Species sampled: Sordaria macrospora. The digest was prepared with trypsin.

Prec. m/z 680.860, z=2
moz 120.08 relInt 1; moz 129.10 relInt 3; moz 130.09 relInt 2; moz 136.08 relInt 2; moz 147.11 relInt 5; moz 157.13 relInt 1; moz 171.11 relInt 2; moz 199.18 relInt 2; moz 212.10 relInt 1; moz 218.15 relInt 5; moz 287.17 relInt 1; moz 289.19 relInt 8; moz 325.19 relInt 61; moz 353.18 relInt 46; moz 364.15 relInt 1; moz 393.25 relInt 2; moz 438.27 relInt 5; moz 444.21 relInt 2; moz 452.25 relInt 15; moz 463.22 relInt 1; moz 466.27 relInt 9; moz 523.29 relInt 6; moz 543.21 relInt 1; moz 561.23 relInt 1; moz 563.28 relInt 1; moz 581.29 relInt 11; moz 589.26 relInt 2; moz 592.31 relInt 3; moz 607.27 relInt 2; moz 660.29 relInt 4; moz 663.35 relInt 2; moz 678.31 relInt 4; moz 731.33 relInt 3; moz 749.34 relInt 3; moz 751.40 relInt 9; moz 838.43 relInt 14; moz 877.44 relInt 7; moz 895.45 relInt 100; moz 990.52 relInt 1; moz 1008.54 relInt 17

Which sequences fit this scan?
(-17.03)-QGALLGSAVEYAAK (prob. 0.99)

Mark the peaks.
y9: 895.45
a4: 325.19
b4: 353.18
y10: 1008.54
y4: 452.25
y8: 838.43
y5: 581.29
b5: 466.27
y7: 751.40
y3: 289.19
y9-18: 877.44
b6: 523.29
y2: 218.15
y1: 147.11
a5: 438.27
y1-18: 129.10
b7-18: 592.31
b8-18: 663.35
internal-LG: 171.11
y1-17: 130.09
Y immonium: 136.08
internal-EYA: 364.15
y10-18: 990.52
y5-18: 563.28
a3: 212.10
internal-AVEY: 463.22